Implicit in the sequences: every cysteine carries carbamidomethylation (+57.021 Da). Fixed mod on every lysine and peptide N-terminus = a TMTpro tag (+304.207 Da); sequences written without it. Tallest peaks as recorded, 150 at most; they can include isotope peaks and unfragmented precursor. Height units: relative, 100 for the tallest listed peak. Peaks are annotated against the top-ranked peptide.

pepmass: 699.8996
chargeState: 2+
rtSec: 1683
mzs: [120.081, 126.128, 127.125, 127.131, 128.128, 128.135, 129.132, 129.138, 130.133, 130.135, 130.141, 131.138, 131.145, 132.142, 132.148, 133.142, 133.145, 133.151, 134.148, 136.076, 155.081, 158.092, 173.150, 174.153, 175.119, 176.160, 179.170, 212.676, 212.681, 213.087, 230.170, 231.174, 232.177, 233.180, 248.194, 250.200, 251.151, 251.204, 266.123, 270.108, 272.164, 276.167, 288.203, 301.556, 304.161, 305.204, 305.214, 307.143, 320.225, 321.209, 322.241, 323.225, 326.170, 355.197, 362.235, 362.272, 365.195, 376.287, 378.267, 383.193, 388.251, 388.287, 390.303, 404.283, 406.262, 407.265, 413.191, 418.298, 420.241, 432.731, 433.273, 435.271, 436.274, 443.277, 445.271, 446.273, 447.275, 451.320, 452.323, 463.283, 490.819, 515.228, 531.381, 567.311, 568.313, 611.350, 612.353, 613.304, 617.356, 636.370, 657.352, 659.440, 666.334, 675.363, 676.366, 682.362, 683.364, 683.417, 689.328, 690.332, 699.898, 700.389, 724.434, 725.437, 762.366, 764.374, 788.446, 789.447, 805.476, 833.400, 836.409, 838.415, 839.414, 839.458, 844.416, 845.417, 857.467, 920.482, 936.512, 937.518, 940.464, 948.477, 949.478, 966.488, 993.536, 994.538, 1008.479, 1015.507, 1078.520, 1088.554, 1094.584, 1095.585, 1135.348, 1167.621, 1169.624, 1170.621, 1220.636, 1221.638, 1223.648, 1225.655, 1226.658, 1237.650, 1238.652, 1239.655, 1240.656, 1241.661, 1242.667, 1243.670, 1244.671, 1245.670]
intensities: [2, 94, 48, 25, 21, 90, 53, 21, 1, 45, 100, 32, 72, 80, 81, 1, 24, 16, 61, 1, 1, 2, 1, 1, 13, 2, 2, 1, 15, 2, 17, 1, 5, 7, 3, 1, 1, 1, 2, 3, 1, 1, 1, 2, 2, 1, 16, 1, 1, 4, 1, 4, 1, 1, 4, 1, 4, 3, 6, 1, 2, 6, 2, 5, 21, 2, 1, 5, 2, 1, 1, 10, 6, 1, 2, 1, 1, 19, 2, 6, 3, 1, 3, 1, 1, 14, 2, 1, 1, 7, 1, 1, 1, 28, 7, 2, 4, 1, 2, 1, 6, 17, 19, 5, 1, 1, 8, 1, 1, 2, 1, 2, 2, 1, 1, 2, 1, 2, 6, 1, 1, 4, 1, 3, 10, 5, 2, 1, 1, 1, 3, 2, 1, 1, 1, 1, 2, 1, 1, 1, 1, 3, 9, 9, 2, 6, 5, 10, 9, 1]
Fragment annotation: y1+ (451.320) | y2+ (611.350) | y3+ (724.434) | y4+ (839.458) | y5+ (936.512) | y6+ (993.536) | b1+ (406.262) | b2+ (463.283) | b4+ (675.363) | b5+ (788.446) | b6+ (948.477) | b2-H2O+ (445.271) | b4-H2O+ (657.352) | a1+ (378.267) | a6+ (920.482) | prec++ (699.898) | int(GPD) (270.108) | int(PDL) (326.170) | int(GPDL) (383.193) | whole tag (305.214) | reporter ion (126.128) | reporter ion (127.125) | reporter ion (127.131) | reporter ion (128.128) | reporter ion (128.135) | reporter ion (129.132) | reporter ion (129.138) | reporter ion (130.133) | reporter ion (130.135) | reporter ion (130.141) | reporter ion (131.138) | reporter ion (131.145) | reporter ion (132.142) | reporter ion (132.148) | reporter ion (133.142) | reporter ion (133.145) | reporter ion (133.151) | reporter ion (134.148) | b1+ isotope (407.265) | y1+ isotope (452.323) | y2+ isotope (612.353) | b4+ isotope (676.366) | y3+ isotope (725.437) | b5+ isotope (789.447) | y5+ isotope (937.518) | b6+ isotope (949.478) | y6+ isotope (994.538)
Ranked matches: {"TGPDLCK": "99%"}
PTMs: only the fixed ones; Chemical formula: C48[13C]14H105N11[15N]4O18S; Mass error: +0.9 ppm; Backbone bonds with an ion: 6 of 6; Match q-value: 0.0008; Protein match: Versican core protein (Vcan, D3Z9N6); Position in protein: 1313-1319; Observed mass: 1397.785 Da; Residues the ladder does not order: none

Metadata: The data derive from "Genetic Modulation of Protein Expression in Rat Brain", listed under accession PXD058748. The sample was prepared from Rattus norvegicus. Experimental condition: material: whole brain. The enzyme used for digestion was trypsin. The spectra come from Orbitrap Fusion, and fragmentation was by HCD.